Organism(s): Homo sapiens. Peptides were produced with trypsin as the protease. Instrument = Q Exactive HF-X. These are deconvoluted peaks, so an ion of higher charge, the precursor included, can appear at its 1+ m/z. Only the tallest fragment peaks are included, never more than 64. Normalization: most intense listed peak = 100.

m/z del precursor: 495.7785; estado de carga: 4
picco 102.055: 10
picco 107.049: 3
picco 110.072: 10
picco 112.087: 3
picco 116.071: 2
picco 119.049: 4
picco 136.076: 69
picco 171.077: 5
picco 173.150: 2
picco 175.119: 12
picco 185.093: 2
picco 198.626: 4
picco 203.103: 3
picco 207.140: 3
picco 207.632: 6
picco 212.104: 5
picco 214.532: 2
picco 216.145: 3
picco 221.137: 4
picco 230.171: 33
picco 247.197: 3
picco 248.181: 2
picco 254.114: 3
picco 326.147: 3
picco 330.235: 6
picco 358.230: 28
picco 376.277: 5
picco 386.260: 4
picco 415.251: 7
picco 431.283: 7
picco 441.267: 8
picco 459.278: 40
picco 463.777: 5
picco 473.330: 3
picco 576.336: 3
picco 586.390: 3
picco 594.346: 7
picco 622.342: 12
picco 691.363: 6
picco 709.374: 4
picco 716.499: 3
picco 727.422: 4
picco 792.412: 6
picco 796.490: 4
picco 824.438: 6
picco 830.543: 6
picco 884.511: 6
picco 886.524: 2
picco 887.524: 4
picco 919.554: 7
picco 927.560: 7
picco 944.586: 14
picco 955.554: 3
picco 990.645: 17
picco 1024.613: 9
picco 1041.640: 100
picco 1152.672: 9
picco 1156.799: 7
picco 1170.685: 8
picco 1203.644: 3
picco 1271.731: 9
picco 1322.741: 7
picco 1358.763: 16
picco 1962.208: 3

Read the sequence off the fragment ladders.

The precursor at m/z 495.7785, charge 4+, has a neutral mass of 1979.085 Da.

y ions in order from the C-terminus, measured from water plus a proton (19.018):
y1 175.119: +156.101 = R
y ion 716.499: +541.380 = residues left unassigned
y ion 830.543: +114.044 = N
y ion 944.586: +114.043 = N
y ion 1041.640: +97.054 = P
y ion 1170.685: +129.045 = E
y ion 1271.731: +101.046 = T
y ion 1358.763: +87.032 = S
Step from the last y ion to MH+: 621.33 = residues left unassigned

b ladder, starting at 1.007 for a proton, read from the N-terminus:
b1 358.230: +357.223 = Q with the terminal +229.16
b2 459.278: +101.048 = T
b3 622.342: +163.064 = Y
b4 709.374: +87.032 = S

These singly charged ions give only part of the sequence: [TMT6plex]-QTYSTEPNN<gap 541.380>R.

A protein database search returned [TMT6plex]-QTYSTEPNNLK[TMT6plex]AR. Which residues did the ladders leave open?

LK[TMT6plex]A weighs 541.379, for the gap of 541.380.
Calculated mass 1979.084 Da; observed 1979.085 Da.

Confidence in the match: 0.99
Assignments: 1041.640 y7; 136.076 immonium Y; 459.278 b2; 230.171 whole tag; 358.230 b1; 1358.763 y10; 944.586 y6; 622.342 b3; 175.119 y1; 102.055 immonium E; 1271.731 y9; 1152.672 y8-H2O; 1024.613 y7-NH3; 441.267 b2-H2O; 1170.685 y8; 594.346 a3; 927.560 y6-NH3; 431.283 a2; 330.235 a1; 691.363 b4-H2O; 830.543 y5; 792.412 b5-H2O; 212.104 int. PN; 709.374 b4; 796.490 int. PNNLK[TMT6plex]; 716.499 y4; 326.147 int. PNN; 586.390 y3-NH3; 112.087 immonium R-NH3